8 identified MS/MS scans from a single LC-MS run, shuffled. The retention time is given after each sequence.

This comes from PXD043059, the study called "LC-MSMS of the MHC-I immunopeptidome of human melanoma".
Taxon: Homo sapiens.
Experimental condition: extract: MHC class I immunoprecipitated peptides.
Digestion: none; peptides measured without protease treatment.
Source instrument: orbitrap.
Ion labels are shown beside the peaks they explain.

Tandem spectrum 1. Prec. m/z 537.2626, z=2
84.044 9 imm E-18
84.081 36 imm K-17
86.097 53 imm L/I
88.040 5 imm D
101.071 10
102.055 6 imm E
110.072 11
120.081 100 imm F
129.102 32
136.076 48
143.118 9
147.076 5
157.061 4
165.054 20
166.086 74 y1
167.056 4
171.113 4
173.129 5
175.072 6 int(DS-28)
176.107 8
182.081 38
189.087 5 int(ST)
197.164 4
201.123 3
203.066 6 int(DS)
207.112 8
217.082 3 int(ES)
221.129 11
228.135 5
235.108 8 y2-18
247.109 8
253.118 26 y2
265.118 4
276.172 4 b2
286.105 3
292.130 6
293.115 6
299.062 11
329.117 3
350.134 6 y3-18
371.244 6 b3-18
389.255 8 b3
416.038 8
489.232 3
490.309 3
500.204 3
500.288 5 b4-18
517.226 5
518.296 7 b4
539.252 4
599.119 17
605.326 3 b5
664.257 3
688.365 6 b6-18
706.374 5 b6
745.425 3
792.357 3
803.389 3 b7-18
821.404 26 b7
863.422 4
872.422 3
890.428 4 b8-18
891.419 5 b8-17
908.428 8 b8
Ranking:
* KFLESTDSF (99%)
Eluted at 66.3 min

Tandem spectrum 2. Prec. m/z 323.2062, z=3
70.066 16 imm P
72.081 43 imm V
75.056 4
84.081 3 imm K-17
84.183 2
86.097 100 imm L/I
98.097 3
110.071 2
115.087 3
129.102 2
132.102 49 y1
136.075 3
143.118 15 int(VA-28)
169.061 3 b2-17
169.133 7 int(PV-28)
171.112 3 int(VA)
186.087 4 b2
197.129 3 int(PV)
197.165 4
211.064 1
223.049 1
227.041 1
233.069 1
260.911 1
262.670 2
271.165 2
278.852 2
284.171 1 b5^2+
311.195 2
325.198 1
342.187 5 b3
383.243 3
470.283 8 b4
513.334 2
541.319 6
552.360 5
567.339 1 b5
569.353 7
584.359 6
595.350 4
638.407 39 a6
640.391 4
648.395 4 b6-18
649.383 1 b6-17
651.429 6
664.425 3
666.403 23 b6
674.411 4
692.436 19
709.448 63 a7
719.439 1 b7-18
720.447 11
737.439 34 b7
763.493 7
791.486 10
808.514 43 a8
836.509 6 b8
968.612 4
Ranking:
* GQRKPVAVL (99%)
Eluted at 42.2 min

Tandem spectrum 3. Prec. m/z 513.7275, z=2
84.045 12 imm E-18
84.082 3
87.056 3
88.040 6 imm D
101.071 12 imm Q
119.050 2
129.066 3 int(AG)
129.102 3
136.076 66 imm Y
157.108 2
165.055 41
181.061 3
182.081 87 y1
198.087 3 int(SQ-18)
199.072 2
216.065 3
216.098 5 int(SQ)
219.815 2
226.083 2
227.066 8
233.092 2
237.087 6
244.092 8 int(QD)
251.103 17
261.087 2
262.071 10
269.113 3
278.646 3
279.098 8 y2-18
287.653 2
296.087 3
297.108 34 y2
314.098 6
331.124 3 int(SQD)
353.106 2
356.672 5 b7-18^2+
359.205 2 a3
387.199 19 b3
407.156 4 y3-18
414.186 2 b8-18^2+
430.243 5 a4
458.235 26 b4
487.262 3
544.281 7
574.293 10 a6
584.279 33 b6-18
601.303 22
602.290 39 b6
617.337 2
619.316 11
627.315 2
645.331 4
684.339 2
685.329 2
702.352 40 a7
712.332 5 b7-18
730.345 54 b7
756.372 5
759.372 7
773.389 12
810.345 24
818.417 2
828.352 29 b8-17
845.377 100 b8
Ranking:
* RTEAGSQDY (99%)
Eluted at 23.1 min

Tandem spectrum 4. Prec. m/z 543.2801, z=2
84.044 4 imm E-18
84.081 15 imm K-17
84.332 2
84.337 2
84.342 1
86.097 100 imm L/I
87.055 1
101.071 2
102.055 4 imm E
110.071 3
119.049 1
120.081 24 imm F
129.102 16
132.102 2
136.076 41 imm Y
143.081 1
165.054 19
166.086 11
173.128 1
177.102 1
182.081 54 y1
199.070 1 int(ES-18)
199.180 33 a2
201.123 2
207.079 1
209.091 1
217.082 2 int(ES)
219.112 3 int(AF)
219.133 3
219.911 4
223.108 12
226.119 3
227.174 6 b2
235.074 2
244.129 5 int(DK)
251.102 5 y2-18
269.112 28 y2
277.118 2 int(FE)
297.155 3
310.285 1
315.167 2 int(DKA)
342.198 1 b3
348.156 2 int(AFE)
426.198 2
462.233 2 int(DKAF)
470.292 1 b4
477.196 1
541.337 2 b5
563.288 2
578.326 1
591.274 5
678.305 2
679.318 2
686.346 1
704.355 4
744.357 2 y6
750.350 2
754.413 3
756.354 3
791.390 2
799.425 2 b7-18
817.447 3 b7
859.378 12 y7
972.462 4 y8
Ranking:
* LLDKAFESY (99%)
Eluted at 70.1 min

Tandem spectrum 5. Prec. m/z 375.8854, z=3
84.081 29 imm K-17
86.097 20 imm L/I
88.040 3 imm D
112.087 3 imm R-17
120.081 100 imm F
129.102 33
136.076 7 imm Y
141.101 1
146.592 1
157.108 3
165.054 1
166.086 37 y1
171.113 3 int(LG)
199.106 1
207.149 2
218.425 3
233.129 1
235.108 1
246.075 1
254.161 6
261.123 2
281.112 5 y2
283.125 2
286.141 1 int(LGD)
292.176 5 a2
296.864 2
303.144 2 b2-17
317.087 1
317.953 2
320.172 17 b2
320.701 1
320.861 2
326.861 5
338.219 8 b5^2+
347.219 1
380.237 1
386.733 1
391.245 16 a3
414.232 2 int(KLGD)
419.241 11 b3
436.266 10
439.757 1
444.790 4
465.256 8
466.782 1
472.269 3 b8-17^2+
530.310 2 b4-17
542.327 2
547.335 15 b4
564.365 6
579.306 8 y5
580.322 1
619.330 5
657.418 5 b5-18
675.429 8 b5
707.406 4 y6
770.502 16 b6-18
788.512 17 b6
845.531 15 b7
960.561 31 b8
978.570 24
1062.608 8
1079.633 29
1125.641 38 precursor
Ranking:
* RYVKKLGDF (99%)
Eluted at 42.1 min

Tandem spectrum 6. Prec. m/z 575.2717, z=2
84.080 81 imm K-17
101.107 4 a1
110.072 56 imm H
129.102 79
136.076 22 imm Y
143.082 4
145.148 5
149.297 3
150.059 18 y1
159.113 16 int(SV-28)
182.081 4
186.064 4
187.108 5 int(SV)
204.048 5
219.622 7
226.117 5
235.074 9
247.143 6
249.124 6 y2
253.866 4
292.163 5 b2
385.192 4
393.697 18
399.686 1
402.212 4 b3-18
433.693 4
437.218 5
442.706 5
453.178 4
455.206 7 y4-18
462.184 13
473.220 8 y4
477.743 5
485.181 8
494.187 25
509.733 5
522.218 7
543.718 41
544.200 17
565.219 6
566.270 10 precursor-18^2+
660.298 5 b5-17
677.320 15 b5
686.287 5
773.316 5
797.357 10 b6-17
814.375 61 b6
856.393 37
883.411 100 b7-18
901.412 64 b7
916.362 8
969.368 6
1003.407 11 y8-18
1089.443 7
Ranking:
* KYQEQHSVM (99%)
Eluted at 28.5 min

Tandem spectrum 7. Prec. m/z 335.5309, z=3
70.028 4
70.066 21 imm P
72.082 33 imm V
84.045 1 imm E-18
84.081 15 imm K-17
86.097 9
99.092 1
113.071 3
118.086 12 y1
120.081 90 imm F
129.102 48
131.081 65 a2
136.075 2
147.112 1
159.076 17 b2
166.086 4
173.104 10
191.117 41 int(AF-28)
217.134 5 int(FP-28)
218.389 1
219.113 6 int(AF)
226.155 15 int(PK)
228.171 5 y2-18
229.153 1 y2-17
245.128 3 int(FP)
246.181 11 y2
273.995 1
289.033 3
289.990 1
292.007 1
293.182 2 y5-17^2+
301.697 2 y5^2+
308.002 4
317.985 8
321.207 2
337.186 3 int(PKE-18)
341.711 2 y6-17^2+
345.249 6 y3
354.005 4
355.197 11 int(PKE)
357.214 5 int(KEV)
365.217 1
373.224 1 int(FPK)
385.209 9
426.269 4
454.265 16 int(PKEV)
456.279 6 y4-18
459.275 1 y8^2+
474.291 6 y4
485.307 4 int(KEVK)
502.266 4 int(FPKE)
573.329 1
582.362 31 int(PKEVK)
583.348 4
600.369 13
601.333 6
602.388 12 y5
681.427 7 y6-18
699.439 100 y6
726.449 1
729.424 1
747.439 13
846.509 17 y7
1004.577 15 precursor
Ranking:
* SAFPKEVKV (99%)
Eluted at 52.0 min

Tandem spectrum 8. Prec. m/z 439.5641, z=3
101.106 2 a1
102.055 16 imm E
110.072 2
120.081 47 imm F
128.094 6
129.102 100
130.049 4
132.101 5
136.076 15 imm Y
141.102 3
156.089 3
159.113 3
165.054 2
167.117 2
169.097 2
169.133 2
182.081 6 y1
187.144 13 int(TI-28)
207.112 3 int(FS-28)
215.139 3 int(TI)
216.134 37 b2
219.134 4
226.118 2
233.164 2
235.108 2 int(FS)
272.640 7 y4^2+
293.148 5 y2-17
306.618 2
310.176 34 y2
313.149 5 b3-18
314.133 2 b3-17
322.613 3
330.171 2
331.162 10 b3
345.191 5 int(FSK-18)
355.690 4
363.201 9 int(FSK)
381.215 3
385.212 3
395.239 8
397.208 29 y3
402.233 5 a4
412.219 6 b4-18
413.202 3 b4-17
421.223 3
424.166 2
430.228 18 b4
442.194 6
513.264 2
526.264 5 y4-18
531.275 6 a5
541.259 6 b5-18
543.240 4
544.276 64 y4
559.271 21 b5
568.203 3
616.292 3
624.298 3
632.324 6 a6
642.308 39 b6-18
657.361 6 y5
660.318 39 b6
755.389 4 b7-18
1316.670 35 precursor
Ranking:
* KSDVETIFSKY (99%)
Eluted at 68.7 min